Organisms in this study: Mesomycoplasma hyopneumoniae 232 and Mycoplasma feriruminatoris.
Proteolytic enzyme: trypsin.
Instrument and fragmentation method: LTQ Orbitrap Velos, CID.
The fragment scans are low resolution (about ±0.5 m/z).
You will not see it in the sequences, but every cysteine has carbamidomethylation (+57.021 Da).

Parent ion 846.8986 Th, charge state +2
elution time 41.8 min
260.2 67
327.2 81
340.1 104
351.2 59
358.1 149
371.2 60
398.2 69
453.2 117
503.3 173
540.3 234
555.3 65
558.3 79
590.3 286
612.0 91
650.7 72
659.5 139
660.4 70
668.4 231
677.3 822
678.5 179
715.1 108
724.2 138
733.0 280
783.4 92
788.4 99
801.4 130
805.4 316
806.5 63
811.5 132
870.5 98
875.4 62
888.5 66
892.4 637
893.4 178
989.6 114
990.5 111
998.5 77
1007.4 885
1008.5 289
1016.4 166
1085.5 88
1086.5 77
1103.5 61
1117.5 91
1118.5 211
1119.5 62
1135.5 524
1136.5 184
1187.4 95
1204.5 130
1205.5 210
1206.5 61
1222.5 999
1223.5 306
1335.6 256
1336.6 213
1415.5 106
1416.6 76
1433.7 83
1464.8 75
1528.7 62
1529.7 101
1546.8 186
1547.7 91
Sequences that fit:
1) EVELSQDSQSSNEIK	0.99
PTMs: none; Error: -1.4 ppm; Backbone bonds with an ion: 11 of 14; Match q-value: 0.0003; Protein's organism: Mesomycoplasma hyopneumoniae; Measured neutral mass: 1691.783 Da
Interpreted peaks:
260.2 67 = y2
327.2 81 = ?
340.1 104 = b3-H2O
351.2 59 = ?
358.1 149 = b3
371.2 60 = y3-H2O
398.2 69 = ?
453.2 117 = b4-H2O
503.3 173 = y4
540.3 234 = b5-H2O
555.3 65 = ?
558.3 79 = b5
590.3 286 = y5
612.0 91 = y11²⁺
650.7 72 = ?
659.5 139 = y12-H2O²⁺ or y6-H2O
660.4 70 = ?
668.4 231 = b6-H2O or y12²⁺
677.3 822 = y6
678.5 179 = y6 M+1
715.1 108 = ?
724.2 138 = ?
733.0 280 = y13²⁺
783.4 92 = b7-H2O
788.4 99 = y7-NH3
801.4 130 = b7
805.4 316 = y7
806.5 63 = y7 M+1
811.5 132 = ?
870.5 98 = b8-H2O
875.4 62 = y8-NH3
888.5 66 = b8
892.4 637 = y8
893.4 178 = y8 M+1
989.6 114 = ?
990.5 111 = ?
998.5 77 = b9-H2O
1007.4 885 = y9
1008.5 289 = y9 M+1
1016.4 166 = b9
1085.5 88 = b10-H2O
1086.5 77 = ?
1103.5 61 = b10
1117.5 91 = y10-H2O
1118.5 211 = y10-NH3
1119.5 62 = y10-NH3 M+1
1135.5 524 = y10
1136.5 184 = y10 M+1
1187.4 95 = ?
1204.5 130 = y11-H2O
1205.5 210 = y11-NH3
1206.5 61 = y11-NH3 M+1
1222.5 999 = y11
1223.5 306 = y11 M+1
1335.6 256 = y12
1336.6 213 = y12 M+1
1415.5 106 = b13-H2O
1416.6 76 = ?
1433.7 83 = ?
1464.8 75 = y13
1528.7 62 = b14-H2O
1529.7 101 = ?
1546.8 186 = b14 or y14-NH3
1547.7 91 = ?